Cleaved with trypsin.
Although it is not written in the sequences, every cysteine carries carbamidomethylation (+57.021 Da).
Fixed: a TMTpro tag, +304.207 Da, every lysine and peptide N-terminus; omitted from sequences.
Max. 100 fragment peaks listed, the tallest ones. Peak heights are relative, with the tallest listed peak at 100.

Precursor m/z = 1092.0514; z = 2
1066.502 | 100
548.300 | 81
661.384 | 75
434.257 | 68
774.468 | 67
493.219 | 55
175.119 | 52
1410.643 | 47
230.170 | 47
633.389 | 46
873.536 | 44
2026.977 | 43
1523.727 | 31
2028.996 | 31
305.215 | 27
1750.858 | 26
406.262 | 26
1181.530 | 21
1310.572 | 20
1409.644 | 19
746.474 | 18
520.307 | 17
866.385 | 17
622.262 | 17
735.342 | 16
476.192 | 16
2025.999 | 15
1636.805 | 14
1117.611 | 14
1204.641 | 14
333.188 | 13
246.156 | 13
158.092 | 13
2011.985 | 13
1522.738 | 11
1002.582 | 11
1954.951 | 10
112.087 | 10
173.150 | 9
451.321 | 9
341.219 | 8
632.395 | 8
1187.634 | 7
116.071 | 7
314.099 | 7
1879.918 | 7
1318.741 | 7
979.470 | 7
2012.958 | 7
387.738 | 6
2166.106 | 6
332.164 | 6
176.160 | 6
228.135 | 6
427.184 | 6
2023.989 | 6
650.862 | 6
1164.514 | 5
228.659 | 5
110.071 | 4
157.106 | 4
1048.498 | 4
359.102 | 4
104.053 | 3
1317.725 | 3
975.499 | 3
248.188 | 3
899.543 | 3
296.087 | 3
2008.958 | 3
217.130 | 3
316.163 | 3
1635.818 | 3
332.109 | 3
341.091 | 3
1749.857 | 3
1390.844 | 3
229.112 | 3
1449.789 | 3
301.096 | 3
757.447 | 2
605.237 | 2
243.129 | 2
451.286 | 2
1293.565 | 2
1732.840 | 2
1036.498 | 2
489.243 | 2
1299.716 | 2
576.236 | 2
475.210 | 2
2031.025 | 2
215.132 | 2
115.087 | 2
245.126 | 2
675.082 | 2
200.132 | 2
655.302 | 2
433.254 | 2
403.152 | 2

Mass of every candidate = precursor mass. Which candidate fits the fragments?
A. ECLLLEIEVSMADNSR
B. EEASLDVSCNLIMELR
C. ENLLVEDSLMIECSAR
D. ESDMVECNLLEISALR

Answer: C
Matched ions (b and y): 4 for A, 8 for B, 24 for C and 4 for D.

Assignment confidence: very high
Peaks accounted for: 104.05 [Imm-M] | 112.09 [Imm-R-NH3] | 158.09 [y1-NH3] | 175.12 [y1] | 228.14 [NL internal] | 246.16 [y2] | 305.22 [tag ion] | 314.10 [EDS-H2O internal] | 316.16 [y3-NH3] | 332.11 [EDS internal] | 332.16 [SLM internal] | 333.19 [y3] | 341.22 [NLL internal] | 406.26 [a1] | 434.26 [b1] | 475.21 [y4-H2O] | 476.19 [y4-NH3] | 493.22 [y4] | 520.31 [a2] | 548.30 [b2] | 605.24 [y5-NH3] | 622.26 [y5] | 633.39 [a3] | 661.38 [b3] | 735.34 [y6] | 746.47 [a4] | 757.45 [b4-NH3] | 774.47 [b4] | 866.39 [y7] | 873.54 [b5] | 979.47 [y8] | 1002.58 [b6] | 1048.50 [y9-H2O] | 1066.50 [y9] | 1117.61 [b7] | 1164.51 [y10-NH3] | 1181.53 [y10] | 1204.64 [b8] | 1299.72 [b9-H2O] | 1310.57 [y11] | 1317.73 [b9] | 1409.64 [y12] | 1522.74 [y13] | 1635.82 [y14] | 1732.84 [y15-NH3] | 1749.86 [y15]